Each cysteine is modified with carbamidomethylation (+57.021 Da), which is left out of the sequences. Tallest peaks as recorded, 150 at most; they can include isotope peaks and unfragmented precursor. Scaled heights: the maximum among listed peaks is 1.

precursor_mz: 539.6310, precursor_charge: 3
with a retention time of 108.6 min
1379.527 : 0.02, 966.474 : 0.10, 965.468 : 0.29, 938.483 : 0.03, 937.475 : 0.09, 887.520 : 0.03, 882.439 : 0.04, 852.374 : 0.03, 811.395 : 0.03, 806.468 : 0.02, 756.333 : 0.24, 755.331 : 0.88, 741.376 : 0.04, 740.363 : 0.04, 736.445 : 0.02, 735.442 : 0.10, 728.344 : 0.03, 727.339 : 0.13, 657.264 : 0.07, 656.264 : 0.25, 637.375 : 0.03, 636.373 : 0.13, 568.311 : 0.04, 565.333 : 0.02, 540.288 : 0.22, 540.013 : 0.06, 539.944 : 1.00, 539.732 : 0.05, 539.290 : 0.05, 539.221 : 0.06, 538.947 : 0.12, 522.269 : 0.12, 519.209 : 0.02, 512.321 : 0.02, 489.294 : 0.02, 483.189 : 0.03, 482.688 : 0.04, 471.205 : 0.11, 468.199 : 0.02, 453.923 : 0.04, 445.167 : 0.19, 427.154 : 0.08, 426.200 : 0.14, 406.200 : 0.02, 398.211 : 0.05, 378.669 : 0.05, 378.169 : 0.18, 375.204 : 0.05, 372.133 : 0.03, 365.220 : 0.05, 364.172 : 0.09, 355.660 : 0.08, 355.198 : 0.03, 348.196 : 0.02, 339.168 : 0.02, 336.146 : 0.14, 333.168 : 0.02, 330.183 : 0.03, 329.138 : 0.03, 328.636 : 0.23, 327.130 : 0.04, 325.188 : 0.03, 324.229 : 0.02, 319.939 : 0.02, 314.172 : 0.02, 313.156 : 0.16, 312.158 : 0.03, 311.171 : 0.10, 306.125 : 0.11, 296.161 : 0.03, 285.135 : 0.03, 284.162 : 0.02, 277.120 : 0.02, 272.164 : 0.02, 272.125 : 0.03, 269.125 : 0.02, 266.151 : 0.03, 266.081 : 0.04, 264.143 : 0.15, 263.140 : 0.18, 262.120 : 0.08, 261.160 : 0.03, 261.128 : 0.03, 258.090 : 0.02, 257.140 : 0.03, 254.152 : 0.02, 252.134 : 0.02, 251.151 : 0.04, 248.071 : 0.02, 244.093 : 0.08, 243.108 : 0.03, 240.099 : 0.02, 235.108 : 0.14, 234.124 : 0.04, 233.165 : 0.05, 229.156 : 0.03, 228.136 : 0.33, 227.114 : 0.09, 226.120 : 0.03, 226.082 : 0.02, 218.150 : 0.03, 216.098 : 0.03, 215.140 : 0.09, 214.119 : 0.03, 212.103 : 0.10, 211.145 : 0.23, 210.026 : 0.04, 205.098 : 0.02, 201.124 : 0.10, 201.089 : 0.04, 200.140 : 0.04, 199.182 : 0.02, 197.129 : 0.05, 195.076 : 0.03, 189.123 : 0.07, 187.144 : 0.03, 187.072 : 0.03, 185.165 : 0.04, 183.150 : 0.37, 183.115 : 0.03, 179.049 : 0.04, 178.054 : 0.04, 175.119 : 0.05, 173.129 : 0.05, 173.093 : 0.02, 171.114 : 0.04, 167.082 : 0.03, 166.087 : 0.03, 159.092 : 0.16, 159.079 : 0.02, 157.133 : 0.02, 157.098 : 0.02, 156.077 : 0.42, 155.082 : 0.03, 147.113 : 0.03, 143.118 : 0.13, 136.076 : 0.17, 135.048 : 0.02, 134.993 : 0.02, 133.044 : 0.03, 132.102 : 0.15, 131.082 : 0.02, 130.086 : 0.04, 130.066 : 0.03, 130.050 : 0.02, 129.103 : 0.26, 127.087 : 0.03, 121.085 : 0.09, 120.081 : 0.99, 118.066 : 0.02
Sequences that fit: {"NKDPINEAVASLFAK": "high"}
Formula: C72H117N19O23
Calculated mass: 1615.8570 Da
Error: +8.8 ppm
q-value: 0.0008
Order taken from the database: N1-I5, N6-E7, S11-L12
Fragment matches:
m/z 120.081: immonium F
m/z 121.085: immonium F isotope
m/z 129.103: y1-H2O
m/z 130.086: y1-NH3
m/z 147.113: y1
m/z 183.115: y3++
m/z 200.140: y2-H2O
m/z 201.124: y2-NH3
m/z 218.150: y2
m/z 226.120: b2-NH3
m/z 330.183: a3
m/z 333.168: b6-NH3++
m/z 348.196: y3-NH3
m/z 365.220: y3
m/z 406.200: b7++
m/z 565.333: y5
m/z 568.311: b5
m/z 636.373: y6
m/z 637.375: y6 isotope
m/z 735.442: y7
m/z 736.445: y7 isotope
m/z 806.468: y8
m/z 811.395: b7
m/z 882.439: b8

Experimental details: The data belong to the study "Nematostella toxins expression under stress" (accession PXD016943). This sample is of Nematostella vectensis origin. Experimental condition: material: whole polyps (3 females pooled); strain: North Carolina population; treatment: control (20 °C, normal conditions). Protease used: trypsin. The instrument was Q Exactive, and the fragmentation method was HCD.